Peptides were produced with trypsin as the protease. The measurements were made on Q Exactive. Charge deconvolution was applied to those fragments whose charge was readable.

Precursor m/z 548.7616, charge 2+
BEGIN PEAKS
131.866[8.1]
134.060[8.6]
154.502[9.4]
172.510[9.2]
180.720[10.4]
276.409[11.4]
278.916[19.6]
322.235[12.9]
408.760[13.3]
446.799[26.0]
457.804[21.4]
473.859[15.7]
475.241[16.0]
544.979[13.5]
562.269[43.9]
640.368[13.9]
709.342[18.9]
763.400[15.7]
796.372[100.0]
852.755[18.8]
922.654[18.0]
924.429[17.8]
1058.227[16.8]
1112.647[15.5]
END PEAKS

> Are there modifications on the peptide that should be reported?
None to report.

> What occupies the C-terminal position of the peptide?
Arginine (R)

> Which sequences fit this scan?
ATQSFSGGWR [confident]

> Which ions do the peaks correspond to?
ion	m/z
y7	796.372
y5	562.269
y6	709.342
y8	924.429
y4	475.241

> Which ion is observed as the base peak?
Identity of m/z 796.372: y7 - the last 7 residues (SFSGGWR), charge 1+.